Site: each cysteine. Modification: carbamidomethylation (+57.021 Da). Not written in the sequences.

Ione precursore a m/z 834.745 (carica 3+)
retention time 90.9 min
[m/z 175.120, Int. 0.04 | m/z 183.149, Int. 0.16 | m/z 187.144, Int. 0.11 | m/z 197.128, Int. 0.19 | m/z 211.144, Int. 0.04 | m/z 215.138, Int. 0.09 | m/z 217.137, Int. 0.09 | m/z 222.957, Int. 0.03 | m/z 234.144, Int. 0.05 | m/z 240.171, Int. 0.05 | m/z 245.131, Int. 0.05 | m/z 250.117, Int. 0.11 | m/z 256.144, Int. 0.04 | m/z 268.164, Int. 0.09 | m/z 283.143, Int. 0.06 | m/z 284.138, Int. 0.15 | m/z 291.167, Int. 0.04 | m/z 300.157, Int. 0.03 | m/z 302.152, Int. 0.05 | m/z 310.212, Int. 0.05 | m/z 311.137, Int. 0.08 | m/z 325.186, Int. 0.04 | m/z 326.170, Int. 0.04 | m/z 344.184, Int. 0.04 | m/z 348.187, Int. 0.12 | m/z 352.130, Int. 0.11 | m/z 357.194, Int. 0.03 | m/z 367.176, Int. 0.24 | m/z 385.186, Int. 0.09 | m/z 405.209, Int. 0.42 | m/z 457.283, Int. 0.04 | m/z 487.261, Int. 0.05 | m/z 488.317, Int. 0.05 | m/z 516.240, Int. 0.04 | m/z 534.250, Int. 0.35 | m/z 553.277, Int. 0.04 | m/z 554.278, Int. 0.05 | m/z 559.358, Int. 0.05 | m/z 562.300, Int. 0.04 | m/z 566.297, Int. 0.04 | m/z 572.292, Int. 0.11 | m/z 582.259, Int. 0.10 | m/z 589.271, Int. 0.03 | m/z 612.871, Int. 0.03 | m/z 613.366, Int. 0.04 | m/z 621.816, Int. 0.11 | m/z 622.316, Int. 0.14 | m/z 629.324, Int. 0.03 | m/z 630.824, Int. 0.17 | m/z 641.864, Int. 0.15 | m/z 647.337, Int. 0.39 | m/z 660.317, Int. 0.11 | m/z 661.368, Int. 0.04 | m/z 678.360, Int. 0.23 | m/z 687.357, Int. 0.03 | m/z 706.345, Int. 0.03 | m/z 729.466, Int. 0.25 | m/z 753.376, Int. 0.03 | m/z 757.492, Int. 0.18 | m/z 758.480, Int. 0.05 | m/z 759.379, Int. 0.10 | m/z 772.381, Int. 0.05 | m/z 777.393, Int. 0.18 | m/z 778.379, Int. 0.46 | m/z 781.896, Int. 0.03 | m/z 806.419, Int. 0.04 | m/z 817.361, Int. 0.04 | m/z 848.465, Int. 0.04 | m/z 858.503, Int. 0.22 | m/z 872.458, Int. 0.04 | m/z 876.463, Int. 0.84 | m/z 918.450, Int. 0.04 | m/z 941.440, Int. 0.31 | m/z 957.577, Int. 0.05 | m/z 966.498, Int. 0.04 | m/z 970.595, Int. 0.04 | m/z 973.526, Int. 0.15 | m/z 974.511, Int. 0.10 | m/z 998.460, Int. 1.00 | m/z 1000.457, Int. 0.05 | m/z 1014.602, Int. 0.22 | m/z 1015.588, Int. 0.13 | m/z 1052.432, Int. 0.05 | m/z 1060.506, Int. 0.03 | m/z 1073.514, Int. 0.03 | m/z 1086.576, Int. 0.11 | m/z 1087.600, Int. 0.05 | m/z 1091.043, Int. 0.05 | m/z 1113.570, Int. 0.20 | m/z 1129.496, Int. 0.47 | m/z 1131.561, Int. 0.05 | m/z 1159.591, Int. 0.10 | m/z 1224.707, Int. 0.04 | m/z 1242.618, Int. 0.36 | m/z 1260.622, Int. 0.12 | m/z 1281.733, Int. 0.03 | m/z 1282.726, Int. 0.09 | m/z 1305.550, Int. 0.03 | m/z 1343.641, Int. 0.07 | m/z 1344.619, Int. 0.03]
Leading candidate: VPLFGFSGAPWTLMGYMIEGGGSK (prob. 99%)
Mods: none
Monoisotopic mass: 2501.2123 Da
Intensity explained: 59%
Cleavages seen: 18 of 23
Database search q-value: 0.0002
From protein: Uroporphyrinogen decarboxylase (PSYICH_LOCUS4546, A0A9P0CQX9)
Residues: 142-165
Species: Psylliodes chrysocephalus
Order taken from the database: V1-P2, G5-F6, S7-A9, S23-K24
Peaks accounted for: 998.460: y10, 876.463: b9, 1129.496: y11, 778.379: y8, 405.209: y5, 647.337: y7, 1242.618: b12-H2O, 534.250: y6, 941.440: y9, 367.176: internal-PWT-H2O, 197.128: b2, 183.149: internal-PL-CO, 973.526: b10, 284.138: internal-PW, 348.187: y4, 1260.622: b12, 187.144: internal-TL-CO, 352.130: internal-MGY, 1159.591: b11, 385.186: internal-PWT, 217.137: internal-LM-CO, 215.138: internal-TL, 1343.641: y13, 245.131: internal-LM, 302.152: internal-LMG, 310.212: b3, 234.144: y2, 211.144: internal-PL, 848.465: a9, 457.283: b4, 256.144: internal-PW-CO, 661.368: b6, 516.240: y6-H2O, 562.300: internal-PLFGF, 291.167: y3, 300.157: internal-IEG, 629.324: y7-H2O

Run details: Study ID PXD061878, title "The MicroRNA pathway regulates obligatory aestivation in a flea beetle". The sample was obtained from Psylliodes chrysocephalus. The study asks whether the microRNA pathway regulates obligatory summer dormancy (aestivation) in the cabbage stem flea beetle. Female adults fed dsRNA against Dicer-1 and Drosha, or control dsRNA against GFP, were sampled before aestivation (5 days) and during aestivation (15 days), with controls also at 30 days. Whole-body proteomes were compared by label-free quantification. Whole bodies of four females pooled, urea/thiourea extraction, chloroform/methanol precipitation, trypsin digestion in RapiGest, C18 StageTip cleanup; nano-LC reversed phase on Q Exactive HF, data-dependent top-10 HCD, label-free quantification in MaxQuant. Sample details: material: whole body, adult females (pool of 4). Proteins were subjected to digestion with trypsin. Fragmentation mode: HCD.